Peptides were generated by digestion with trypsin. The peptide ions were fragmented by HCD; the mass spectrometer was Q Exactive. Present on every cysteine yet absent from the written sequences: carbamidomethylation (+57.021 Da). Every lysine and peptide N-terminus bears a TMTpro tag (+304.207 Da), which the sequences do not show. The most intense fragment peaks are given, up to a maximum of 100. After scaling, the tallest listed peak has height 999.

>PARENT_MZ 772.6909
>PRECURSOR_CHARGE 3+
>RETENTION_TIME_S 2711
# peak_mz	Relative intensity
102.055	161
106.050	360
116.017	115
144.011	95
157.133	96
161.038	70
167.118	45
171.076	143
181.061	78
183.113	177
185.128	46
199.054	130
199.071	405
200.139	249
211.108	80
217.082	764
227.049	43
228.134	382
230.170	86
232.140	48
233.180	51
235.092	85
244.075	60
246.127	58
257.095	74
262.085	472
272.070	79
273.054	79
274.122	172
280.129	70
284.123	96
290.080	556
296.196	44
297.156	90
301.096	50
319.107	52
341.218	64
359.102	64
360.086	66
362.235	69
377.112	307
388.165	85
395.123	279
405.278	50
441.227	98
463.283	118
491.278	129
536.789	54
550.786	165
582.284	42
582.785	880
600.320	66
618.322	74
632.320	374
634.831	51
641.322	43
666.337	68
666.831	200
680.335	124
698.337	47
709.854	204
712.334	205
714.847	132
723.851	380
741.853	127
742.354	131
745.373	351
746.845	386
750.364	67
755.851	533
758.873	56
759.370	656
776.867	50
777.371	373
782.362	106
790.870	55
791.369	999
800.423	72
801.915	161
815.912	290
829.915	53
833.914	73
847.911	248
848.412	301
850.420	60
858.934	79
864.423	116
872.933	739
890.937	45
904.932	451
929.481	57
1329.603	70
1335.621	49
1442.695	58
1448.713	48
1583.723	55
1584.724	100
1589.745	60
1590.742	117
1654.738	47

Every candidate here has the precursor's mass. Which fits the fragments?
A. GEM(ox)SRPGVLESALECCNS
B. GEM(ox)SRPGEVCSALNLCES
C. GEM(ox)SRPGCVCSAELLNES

GEM(ox)SRPGEVCSALNLCES, candidate B.

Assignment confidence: 99%
Annotation: y1 (106.05), y2 (235.09), y3 (395.12), b1 (362.24), b2 (491.28), b5^2 (441.23), b8^2 (582.79), b9^2 (632.32), b10^2 (712.33), b11^2 (755.85), b12^2 (791.37), b13^2 (847.91), b14^2 (904.93), y2-H2O (217.08), y3-H2O (377.11), b5-NH3 (864.42), b11-H2O^2 (746.85), b12-H2O^2 (782.36), a2 (463.28), int(PGE) (284.12), int(CSA-H2O) (301.10), int(CSA) (319.11), int(LNL) (341.22), int(NLC) (388.17), imm. E (102.06), b13^2 13C (848.41)